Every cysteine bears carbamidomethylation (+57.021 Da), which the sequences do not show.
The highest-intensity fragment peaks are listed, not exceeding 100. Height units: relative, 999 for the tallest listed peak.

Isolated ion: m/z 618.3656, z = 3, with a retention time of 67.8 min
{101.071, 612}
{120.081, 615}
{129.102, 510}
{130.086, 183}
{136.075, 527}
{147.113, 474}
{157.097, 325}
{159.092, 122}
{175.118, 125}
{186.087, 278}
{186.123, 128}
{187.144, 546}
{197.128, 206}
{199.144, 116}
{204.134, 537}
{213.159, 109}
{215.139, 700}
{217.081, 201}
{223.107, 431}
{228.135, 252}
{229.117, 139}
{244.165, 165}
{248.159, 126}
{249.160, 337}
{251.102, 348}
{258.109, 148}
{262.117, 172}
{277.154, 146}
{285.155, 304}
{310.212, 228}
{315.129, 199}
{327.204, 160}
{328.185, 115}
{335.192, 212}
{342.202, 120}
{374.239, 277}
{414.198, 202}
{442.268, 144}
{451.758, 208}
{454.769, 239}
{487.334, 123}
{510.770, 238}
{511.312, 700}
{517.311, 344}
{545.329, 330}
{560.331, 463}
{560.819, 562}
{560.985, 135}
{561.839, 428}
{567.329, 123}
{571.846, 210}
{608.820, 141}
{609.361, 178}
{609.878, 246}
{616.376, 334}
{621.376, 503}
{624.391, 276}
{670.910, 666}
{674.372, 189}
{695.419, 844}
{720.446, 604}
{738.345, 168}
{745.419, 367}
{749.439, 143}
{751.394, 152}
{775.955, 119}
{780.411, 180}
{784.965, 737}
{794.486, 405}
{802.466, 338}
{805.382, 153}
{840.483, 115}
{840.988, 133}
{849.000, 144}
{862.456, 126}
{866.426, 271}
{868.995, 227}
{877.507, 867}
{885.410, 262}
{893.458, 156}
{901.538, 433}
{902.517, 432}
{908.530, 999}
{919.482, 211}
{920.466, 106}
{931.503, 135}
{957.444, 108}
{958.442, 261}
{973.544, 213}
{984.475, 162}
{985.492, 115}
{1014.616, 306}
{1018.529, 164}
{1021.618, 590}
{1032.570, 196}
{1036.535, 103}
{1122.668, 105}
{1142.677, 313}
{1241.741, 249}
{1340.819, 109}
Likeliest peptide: VGQEVVVQIVKEPISTK [99%]
Monoisotopic mass: 1852.0670 Da
Explained intensity: 35%
Backbone bonds with an ion: 15 of 16
Explained peaks: 877.507 -> y16 2+ | 784.965 -> y14 2+ | 670.910 -> y12 2+ | 101.071 -> imm. Q | 720.446 -> y13 2+ | 129.102 -> a2 | 621.376 -> y11 2+ | 147.113 -> y1 | 901.538 -> y8 | 802.466 -> y7 | 545.329 -> y5 | 157.097 -> b2 | 1142.677 -> y10 | 1014.616 -> y9 | 285.155 -> b3 | 1241.741 -> y11 | 868.995 -> y16-NH3 2+ | 335.192 -> y3 | 571.846 -> y10 2+ | 414.198 -> b4 | 315.129 -> GQE internal | 674.372 -> y6 | 130.086 -> y1-NH3 | 327.204 -> VVQ internal | 442.268 -> y8-H2O 2+ | 849.000 -> y15 2+ | 840.988 -> y15-NH3 2+ M+1 | 248.159 -> y2 | 159.092 -> y3-H2O 2+ | 775.955 -> y14-H2O 2+ | 328.185 -> EVV internal | 840.483 -> y15-NH3 2+ | 1340.819 -> y12
Probably co-isolated: LTINVAHLGLGK (2+), giving 204.134 -> y2 | 215.139 -> b2 | 374.239 -> y4 | 695.419 -> y7 | 794.486 -> y8 | 908.530 -> y9 | 1021.618 -> y10 | 1122.668 -> y11

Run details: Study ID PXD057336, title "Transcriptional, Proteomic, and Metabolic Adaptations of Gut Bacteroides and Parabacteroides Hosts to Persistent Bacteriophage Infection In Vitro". The protease here was trypsin. The instrument was Orbitrap Exploris 480, and the fragmentation method was HCD.